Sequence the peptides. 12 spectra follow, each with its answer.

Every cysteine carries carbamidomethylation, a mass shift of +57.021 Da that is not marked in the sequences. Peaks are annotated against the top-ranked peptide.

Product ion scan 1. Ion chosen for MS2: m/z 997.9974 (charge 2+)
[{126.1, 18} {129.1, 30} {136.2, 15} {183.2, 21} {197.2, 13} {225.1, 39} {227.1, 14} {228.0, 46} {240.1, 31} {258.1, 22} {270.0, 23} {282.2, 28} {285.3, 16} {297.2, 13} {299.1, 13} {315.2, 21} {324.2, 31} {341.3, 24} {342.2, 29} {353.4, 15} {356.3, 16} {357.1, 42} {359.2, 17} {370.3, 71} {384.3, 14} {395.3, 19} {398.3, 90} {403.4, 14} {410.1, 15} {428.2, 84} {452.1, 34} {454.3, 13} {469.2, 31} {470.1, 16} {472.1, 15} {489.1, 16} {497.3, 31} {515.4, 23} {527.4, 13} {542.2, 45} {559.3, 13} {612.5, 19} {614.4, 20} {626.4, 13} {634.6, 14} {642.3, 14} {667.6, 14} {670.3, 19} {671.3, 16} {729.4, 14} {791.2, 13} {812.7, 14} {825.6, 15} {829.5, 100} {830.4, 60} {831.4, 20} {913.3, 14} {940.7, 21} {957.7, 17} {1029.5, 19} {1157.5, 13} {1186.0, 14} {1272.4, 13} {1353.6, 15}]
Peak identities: 129.1: y1-H2O, 297.2: y3-H2O, 315.2: y3, 341.3: b4, 370.3: a5, 384.3: y4-H2O, 398.3: b5, 497.3: b6, 829.5: y8, 830.4: y8 iso1, 1157.5: y11
Putative IDs:
#1 LGVAGVPEDAEQPGWSSPAK: 0.99
Chemical formula: C88H135N23O30
Monoisotopic mass: 1993.9745 Da

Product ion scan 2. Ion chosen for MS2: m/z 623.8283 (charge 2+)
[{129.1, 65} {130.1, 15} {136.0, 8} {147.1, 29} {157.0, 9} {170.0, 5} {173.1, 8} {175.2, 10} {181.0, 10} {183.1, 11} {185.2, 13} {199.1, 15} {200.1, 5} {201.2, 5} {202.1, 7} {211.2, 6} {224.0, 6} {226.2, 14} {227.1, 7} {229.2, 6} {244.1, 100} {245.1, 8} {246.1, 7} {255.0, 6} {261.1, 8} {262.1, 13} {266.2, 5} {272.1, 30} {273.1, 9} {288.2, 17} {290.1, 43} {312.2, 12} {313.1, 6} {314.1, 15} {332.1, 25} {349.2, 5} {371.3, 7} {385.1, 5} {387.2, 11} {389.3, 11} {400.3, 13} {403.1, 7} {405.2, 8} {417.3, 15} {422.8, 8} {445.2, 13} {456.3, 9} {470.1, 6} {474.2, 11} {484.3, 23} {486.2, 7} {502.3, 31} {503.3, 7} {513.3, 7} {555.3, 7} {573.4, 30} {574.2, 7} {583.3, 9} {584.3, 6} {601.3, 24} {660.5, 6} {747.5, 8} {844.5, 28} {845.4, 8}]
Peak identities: 129.1: y1-H2O, 147.1: y1, 226.2: y2-H2O, 244.1: y2, 262.1: a2, 272.1: b2-H2O, 290.1: b2, 385.1: b3-H2O, 400.3: y4, 403.1: b3, 422.8: y8++, 513.3: y5, 660.5: y6, 747.5: y7, 844.5: y8, 845.4: y8 iso1
Putative IDs:
#1 ECLPSFLGVPK: 0.99
Chemical formula: C57H91N13O16S
Monoisotopic mass: 1245.6427 Da

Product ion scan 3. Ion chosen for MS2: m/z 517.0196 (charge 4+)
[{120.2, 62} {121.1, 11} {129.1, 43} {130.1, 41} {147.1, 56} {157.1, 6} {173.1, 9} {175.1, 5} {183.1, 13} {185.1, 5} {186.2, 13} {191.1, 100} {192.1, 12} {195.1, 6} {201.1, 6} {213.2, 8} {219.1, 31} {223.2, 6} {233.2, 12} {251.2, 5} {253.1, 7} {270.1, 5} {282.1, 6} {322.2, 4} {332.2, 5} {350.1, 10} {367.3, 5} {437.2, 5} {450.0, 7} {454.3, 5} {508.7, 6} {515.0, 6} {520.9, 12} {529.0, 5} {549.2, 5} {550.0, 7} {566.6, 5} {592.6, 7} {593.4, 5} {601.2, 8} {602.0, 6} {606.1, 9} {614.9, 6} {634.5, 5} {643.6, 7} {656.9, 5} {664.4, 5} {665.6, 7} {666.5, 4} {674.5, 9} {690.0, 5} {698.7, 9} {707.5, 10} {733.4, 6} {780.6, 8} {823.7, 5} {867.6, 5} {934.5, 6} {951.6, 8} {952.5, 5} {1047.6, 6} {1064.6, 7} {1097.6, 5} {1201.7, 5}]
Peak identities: 120.2: imm. F, 129.1: y1-H2O, 147.1: y1, 191.1: a2, 201.1: b2-H2O, 219.1: b2, 520.9: y14+++, 549.2: y10++, 606.1: y11++, 674.5: y12++, 780.6: y14++, 1097.6: y10
Putative IDs:
#1 AFLSSPDHLNRPINGNGKQ: 0.99
Chemical formula: C89H141N29O28
Monoisotopic mass: 2064.0501 Da

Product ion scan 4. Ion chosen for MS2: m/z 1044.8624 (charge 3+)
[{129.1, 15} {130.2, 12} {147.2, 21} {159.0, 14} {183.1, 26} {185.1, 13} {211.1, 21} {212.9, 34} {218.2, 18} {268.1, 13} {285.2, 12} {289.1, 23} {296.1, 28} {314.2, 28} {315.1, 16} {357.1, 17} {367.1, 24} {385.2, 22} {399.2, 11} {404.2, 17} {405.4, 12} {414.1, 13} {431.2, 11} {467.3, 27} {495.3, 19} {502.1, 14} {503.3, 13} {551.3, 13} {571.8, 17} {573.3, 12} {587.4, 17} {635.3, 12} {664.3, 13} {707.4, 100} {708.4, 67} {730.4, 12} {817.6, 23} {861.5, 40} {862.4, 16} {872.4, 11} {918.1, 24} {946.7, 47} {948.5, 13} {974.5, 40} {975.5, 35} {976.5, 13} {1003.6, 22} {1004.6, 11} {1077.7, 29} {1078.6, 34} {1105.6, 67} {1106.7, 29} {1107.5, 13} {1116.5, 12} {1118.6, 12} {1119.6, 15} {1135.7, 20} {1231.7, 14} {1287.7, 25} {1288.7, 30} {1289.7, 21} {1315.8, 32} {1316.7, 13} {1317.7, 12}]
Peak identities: 129.1: y1-H2O or a1, 147.2: y1, 159.0: imm. W, 218.2: y2, 285.2: b2, 289.1: y3, 404.2: y4, 431.2: b8++, 495.3: b4, 503.3: y5, 707.4: b6, 730.4: y7, 817.6: y8, 861.5: b8, 862.4: b8 iso1, 974.5: b9, 1003.6: y9, 1004.6: y9 iso1, 1105.6: b10, 1106.7: b10 iso1, 1118.6: y10, 1231.7: y11, 1287.7: a12, 1315.8: b24++ or b12
Putative IDs:
#1 RQPIPDPGLMPLPDTASDLDWSNLVDAAK: 0.99
Chemical formula: C138H218N36O45S
Monoisotopic mass: 3131.5598 Da

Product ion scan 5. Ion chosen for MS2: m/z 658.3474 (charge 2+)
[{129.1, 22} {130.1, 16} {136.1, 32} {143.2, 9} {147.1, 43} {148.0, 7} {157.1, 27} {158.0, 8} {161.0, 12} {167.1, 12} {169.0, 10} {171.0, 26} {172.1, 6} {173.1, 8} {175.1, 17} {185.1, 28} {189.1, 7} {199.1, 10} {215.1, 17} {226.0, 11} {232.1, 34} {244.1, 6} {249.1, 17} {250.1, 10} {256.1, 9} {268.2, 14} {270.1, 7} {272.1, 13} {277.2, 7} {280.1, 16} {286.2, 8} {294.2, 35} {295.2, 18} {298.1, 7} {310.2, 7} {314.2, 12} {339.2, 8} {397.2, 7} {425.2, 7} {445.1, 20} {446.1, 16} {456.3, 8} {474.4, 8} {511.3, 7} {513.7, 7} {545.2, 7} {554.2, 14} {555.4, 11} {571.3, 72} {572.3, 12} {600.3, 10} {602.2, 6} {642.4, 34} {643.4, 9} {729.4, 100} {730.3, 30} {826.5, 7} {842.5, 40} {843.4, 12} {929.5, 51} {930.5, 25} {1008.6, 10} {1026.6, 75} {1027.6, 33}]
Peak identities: 157.1: y1-H2O, 161.0: a2, 175.1: y1, 189.1: b2, 215.1: y2-NH3, 232.1: y2, 456.3: b5-H2O or y4-H2O, 554.2: y5-NH3, 571.3: y5, 572.3: y5 iso1, 642.4: y6, 643.4: y6 iso1, 729.4: y7, 730.3: y7 iso1, 842.5: y8, 843.4: y8 iso1, 929.5: y9, 930.5: y9 iso1, 1008.6: y10-H2O, 1026.6: y10, 1027.6: y10 iso1
Putative IDs:
#1 TSTPSLSAPLEGR: 0.99
Chemical formula: C55H94N16O21
Monoisotopic mass: 1314.6779 Da

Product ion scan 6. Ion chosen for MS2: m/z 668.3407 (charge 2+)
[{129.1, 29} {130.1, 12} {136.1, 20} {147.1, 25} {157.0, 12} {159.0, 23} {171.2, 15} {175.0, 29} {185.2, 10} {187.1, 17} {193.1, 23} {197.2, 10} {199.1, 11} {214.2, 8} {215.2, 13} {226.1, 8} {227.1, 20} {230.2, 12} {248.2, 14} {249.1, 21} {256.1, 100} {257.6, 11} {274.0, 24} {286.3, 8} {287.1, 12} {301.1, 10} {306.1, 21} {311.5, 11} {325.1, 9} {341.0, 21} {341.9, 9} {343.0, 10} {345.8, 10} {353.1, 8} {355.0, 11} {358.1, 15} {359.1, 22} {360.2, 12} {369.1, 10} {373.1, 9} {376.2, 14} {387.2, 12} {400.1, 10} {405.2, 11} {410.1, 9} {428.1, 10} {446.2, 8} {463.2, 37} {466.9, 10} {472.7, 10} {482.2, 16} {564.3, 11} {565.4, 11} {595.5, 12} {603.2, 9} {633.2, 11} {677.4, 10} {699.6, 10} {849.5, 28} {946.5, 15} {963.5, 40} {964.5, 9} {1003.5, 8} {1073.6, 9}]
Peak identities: 129.1: y1-H2O, 147.1: y1 or a2, 157.0: b2-H2O, 175.0: b2, 230.2: y2-H2O, 248.2: y2, 256.1: b3-H2O, 274.0: b3, 373.1: b4, 376.2: y3, 446.2: y4-NH3, 463.2: y4, 564.3: y5, 677.4: y6, 849.5: y8, 946.5: y9-NH3, 963.5: y9, 964.5: y9 iso1
Putative IDs:
#1 SSVVNGDLTSQTK: 0.99
Chemical formula: C54H94N16O23
Monoisotopic mass: 1334.6678 Da

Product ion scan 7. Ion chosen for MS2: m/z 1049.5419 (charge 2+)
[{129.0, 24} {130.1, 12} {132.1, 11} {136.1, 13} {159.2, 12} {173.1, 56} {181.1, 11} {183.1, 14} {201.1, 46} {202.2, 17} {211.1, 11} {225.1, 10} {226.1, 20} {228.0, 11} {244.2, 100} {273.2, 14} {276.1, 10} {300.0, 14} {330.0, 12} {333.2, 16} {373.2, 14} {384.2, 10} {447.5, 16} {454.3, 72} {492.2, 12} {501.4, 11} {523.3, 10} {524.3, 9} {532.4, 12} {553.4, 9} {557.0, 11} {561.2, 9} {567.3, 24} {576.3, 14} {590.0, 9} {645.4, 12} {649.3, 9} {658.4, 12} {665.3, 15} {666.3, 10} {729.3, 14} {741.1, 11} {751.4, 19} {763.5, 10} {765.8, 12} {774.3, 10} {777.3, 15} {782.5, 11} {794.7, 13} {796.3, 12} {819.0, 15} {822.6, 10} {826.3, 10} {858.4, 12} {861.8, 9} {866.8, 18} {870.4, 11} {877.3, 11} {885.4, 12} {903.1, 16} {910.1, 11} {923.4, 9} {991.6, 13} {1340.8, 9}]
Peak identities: 129.0: y1-H2O, 173.1: a2, 183.1: b2-H2O, 201.1: b2, 226.1: y2-H2O, 244.2: y2, 300.0: b3, 454.3: y4, 567.3: y5, 751.4: y7, 822.6: y8, 1340.8: y12
Putative IDs:
#1 TVVSNQECETQAALLPLPK: 0.99
Chemical formula: C90H152N24O31S
Monoisotopic mass: 2097.0776 Da

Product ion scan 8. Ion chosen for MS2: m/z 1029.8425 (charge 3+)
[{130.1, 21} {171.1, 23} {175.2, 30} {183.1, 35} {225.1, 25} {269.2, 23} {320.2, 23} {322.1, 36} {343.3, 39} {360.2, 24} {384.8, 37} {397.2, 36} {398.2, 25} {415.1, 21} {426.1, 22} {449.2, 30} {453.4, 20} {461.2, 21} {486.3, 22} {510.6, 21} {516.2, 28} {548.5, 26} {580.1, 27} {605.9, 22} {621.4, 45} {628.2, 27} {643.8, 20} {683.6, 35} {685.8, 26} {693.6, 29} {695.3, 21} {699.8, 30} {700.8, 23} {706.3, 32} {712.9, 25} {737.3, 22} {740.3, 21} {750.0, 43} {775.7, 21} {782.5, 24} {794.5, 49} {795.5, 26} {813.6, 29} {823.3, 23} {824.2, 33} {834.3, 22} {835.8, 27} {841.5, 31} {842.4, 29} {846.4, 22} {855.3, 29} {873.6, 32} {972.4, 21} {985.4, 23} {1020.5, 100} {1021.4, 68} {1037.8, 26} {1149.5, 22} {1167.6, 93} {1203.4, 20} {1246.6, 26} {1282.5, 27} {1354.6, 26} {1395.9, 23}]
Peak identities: 175.2: y1, 225.1: b3++, 320.2: b2, 322.1: b5++, 343.3: y3, 449.2: b3, 706.3: b13++, 737.3: y6, 740.3: b6, 750.0: y21+++, 782.5: y14++, 794.5: y7, 795.5: y7 iso1, 841.5: b7, 1020.5: y9, 1021.4: y9 iso1, 1167.6: y10, 1282.5: y11, 1354.6: b12
Putative IDs:
#1 YREPPPTPPGYVGIPIADFPEGPCHPAR: 0.99
Chemical formula: C142H207N37O39S
Monoisotopic mass: 3086.5073 Da

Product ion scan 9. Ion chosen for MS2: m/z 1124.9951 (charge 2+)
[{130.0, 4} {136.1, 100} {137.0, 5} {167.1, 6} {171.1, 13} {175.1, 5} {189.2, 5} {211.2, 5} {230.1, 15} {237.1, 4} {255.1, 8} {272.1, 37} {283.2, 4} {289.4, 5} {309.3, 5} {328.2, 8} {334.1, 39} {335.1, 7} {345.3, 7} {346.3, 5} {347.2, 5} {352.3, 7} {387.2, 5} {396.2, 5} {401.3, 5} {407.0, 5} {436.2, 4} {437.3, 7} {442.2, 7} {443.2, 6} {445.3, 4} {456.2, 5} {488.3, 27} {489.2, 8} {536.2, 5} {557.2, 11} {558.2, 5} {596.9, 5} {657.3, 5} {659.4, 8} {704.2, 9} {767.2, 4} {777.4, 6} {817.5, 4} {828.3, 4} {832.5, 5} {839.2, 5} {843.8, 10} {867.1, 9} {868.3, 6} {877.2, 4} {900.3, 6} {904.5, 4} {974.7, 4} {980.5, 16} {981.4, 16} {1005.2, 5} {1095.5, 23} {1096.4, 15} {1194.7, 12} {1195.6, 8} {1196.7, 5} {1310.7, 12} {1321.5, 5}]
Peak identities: 136.1: imm. Y, 171.1: b2-H2O, 175.1: y1, 189.2: b2, 255.1: y2-NH3, 272.1: y2, 334.1: b3-H2O, 352.3: b3, 401.3: y3, 488.3: y4, 489.2: y4 iso1, 704.2: y6, 867.1: y15-H2O++ or y7, 980.5: y8, 1095.5: y9, 1096.4: y9 iso1, 1194.7: y10, 1195.6: y10 iso1
Putative IDs:
#1 STYFPTQDDVDLYTDSEPR: 0.99
Chemical formula: C98H141N23O38
Monoisotopic mass: 2247.9808 Da

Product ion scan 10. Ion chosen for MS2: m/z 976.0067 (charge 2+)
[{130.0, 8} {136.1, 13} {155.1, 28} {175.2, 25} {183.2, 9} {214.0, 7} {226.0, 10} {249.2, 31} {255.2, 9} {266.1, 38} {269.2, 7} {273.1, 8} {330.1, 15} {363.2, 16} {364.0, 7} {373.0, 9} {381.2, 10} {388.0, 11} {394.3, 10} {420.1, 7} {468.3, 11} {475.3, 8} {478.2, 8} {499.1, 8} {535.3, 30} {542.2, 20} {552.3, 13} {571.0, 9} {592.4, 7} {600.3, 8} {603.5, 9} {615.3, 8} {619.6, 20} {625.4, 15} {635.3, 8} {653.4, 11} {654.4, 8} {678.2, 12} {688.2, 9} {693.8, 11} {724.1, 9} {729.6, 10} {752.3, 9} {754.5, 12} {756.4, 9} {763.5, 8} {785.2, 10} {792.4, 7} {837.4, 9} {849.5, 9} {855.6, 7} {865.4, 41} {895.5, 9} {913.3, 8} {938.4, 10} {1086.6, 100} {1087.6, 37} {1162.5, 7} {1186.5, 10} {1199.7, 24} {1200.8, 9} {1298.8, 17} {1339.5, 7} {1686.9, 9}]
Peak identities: 175.2: y1, 249.2: b2-NH3, 266.1: b2, 363.2: b3-H2O, 381.2: b3, 468.3: b4, 535.3: y4, 600.3: y10++, 625.4: a6, 635.3: b6-H2O, 653.4: b6, 752.3: b7, 763.5: y6, 837.4: a8, 865.4: b8, 1086.6: y9, 1087.6: y9 iso1, 1199.7: y10, 1200.8: y10 iso1, 1298.8: y11
Putative IDs:
#1 HQDSGQVIPLIVESCIR: 0.99
Chemical formula: C83H139N25O27S
Monoisotopic mass: 1949.9993 Da

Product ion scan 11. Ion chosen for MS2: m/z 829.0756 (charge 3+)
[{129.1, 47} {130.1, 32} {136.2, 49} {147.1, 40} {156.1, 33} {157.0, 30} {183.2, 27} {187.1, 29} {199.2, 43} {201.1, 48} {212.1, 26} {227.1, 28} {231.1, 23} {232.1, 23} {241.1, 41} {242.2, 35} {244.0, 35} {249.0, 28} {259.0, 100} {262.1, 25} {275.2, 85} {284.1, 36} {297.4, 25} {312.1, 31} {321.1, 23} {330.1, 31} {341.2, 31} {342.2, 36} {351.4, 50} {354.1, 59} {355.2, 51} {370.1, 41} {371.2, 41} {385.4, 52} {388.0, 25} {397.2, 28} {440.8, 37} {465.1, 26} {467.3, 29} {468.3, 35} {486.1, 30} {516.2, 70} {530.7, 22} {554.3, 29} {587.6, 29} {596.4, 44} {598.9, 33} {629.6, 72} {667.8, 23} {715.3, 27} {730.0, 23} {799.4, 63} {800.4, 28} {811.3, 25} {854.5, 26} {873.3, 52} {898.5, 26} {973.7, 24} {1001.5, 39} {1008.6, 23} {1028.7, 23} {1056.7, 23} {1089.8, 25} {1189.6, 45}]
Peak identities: 129.1: y1-H2O, 147.1: y1, 187.1: y2-NH3, 275.2: y3, 371.2: b3, 467.3: b4-NH3, 516.2: y5, 629.6: y6, 730.0: b12++, 799.4: y8, 800.4: y8 iso1, 854.5: b7-NH3, 898.5: y9, 1001.5: y18++
Putative IDs:
#1 QELLEEEEEEAEEVGLLLQAGK: 0.90
Chemical formula: C106H173N25O43
Monoisotopic mass: 2484.2119 Da

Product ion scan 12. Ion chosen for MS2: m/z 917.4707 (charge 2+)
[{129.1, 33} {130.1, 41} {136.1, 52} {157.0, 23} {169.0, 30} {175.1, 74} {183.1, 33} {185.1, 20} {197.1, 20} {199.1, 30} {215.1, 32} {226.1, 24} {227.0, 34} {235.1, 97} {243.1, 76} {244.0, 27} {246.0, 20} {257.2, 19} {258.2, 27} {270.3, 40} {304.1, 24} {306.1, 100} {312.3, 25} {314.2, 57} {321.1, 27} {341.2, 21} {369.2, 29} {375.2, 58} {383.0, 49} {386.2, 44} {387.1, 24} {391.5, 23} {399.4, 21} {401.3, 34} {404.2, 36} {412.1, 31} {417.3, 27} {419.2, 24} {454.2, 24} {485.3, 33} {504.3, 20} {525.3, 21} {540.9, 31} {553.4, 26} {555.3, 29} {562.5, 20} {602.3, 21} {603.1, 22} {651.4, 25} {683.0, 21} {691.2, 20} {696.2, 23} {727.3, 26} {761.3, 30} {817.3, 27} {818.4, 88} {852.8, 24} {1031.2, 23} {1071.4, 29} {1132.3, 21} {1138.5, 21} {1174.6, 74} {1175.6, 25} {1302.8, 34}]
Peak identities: 136.1: imm. Y, 157.0: y1-H2O, 175.1: y1, 235.1: b2, 304.1: y2, 306.1: b3, 375.2: y3, 401.3: b4-H2O, 419.2: b4, 504.3: a5, 761.3: y7, 818.4: y8, 1174.6: y11, 1175.6: y11 iso1, 1302.8: y12
Putative IDs:
#1 AYALLQEQVGGTLDAER: 0.99
Chemical formula: C79H128N22O28
Monoisotopic mass: 1832.9268 Da

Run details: Biological source: Rattus norvegicus. Proteins were digested with trypsin. Spectrometer: Orbitrap Fusion. Fragment m/z values are accurate only to about 0.5.